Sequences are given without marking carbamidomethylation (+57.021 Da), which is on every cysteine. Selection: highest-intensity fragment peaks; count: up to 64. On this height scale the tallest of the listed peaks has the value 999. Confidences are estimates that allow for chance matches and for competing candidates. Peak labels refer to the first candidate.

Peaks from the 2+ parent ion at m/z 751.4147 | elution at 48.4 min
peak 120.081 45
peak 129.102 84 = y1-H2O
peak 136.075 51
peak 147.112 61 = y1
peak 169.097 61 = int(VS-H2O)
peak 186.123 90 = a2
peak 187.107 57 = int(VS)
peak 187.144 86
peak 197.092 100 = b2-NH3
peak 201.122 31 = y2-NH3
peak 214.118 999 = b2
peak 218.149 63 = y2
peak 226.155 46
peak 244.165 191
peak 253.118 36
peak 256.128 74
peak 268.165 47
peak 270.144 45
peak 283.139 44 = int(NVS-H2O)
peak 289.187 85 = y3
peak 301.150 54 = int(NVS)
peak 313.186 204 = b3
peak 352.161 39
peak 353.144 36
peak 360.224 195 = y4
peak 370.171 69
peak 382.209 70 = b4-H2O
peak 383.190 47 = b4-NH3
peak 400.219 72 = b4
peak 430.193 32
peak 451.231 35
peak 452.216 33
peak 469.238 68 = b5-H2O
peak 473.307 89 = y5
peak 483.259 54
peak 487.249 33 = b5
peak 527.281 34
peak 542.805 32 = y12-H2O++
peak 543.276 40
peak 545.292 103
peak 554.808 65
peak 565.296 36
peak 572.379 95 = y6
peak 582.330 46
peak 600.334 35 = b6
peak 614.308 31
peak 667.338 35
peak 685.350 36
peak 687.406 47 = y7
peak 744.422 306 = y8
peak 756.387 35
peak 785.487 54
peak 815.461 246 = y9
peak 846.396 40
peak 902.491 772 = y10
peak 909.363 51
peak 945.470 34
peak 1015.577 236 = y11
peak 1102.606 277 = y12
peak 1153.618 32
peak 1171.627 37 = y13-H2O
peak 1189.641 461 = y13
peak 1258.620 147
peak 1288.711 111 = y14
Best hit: VNVSSISAGDVIAAAK
How sure: 99%
PTMs: none
Elemental formula: C64H112N18O23
Precursor mass error: +0.0 ppm
Bond coverage: 14 of 15
From protein: Dihydropyrimidinase-related protein 5 (DPYSL5, Q9BPU6)
Residues: 246-261
Organism: Homo sapiens
Order not fixed by the main ion series: V1-N2

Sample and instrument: Organism of origin: Homo sapiens. Note that fragmentation was by HCD.